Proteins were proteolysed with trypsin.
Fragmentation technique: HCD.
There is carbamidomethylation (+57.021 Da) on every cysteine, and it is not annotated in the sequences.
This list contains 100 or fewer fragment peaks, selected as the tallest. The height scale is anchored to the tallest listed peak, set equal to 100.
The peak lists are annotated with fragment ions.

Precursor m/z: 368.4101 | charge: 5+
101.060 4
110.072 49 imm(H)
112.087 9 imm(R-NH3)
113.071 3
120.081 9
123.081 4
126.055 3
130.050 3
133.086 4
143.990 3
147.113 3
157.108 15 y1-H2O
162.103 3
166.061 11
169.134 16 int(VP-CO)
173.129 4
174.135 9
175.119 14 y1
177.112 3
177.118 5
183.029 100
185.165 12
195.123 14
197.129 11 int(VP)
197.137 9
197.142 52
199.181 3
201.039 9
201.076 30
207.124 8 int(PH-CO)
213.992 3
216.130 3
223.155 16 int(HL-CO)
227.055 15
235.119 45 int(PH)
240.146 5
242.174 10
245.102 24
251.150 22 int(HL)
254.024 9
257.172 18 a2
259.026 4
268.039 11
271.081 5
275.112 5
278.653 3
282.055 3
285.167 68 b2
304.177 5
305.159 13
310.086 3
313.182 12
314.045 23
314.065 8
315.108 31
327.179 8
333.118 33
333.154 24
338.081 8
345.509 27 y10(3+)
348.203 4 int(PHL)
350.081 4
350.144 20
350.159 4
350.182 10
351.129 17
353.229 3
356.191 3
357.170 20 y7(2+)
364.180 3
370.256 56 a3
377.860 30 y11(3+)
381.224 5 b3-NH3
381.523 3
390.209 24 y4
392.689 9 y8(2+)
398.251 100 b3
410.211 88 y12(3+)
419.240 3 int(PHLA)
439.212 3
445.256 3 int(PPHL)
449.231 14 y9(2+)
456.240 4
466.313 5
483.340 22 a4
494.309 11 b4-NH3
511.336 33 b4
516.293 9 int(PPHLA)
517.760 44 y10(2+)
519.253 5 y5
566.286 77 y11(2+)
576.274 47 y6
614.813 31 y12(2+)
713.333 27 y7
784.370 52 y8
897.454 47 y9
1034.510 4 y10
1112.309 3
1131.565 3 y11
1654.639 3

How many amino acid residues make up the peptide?
17 residues in total.

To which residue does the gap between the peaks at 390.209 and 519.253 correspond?
The spacing of 129.044 matches glutamate (E), whose residue mass is 129.043.

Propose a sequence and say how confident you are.
RQLIVPPHLAHGESGAR (confidence 99%)

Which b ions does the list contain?
b2, b3 and b4.

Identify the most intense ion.
The peak at m/z 398.251 is assigned to b3, which represents the first 3 residues (RQL), charge 1+.